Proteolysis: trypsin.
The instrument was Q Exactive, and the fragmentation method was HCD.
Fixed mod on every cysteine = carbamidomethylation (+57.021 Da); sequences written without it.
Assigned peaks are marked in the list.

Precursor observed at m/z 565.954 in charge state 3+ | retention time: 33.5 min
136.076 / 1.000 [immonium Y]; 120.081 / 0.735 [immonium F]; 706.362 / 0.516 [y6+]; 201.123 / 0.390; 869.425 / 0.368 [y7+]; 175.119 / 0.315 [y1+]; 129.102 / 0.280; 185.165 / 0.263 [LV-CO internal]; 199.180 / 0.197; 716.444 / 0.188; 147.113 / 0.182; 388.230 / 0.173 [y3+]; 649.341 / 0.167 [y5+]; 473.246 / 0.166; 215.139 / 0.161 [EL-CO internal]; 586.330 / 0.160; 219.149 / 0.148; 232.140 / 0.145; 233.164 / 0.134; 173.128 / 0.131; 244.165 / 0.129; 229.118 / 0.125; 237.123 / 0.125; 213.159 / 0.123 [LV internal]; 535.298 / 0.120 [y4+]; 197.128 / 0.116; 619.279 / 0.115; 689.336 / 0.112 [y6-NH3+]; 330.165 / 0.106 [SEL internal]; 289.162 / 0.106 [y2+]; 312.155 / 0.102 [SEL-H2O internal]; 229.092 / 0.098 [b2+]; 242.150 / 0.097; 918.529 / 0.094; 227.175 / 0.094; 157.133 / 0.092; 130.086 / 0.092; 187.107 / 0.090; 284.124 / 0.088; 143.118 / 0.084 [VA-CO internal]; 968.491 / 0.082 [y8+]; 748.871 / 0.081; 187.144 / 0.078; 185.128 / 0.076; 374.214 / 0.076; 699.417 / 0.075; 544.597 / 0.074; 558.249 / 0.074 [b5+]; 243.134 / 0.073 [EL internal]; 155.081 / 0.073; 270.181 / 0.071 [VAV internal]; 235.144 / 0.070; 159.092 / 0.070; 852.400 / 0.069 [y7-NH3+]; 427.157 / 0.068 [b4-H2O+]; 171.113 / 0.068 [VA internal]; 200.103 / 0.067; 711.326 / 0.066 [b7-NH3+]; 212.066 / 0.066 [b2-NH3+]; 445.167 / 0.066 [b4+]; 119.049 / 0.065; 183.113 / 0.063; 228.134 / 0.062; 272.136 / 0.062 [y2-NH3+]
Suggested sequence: NNSELVAVYGNFVNR
ID confidence: confident, 99%
Explained intensity: 55%; Cleavages seen: 11 of 14; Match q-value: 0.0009; Observed mass: 1694.840 Da